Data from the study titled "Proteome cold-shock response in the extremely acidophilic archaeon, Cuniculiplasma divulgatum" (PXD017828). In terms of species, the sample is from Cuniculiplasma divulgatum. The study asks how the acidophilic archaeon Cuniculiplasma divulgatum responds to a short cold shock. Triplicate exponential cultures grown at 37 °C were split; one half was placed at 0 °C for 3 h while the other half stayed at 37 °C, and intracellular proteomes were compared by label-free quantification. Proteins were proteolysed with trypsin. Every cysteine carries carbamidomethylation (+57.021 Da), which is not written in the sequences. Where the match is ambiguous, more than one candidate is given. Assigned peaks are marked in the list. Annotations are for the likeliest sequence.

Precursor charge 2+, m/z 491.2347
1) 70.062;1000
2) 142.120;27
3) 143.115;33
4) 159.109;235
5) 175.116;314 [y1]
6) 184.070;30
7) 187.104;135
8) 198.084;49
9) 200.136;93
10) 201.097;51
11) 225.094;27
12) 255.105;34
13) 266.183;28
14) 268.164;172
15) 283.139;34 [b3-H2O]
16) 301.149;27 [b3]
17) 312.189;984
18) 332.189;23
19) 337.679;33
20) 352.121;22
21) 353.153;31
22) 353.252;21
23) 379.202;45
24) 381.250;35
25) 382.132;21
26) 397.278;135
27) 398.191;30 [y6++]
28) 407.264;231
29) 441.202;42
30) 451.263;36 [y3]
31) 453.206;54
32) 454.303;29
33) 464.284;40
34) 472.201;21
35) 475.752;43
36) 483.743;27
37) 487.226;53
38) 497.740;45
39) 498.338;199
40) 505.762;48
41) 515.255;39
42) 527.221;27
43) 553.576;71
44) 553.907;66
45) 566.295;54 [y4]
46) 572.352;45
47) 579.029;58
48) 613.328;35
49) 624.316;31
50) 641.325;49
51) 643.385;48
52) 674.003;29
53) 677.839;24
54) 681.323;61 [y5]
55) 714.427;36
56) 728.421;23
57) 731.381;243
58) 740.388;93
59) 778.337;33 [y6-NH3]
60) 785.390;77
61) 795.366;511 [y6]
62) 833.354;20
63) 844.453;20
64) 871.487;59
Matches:
1. SVNDDYIR - firm
Formula: C41H64N12O16
Calculated monoisotopic mass: 980.4563 Da
Explained intensity: 17%
From protein: Small ribosomal subunit protein eS1 (rps3ae, A0A1N5VJT7)
Protein positions: 87-94
Protein's organism: Cuniculiplasma divulgatum
Measured neutral mass: 980.455 Da
Peptide ends: one end was not made by the enzyme
Order taken from the database: S1-V2, Y6-I7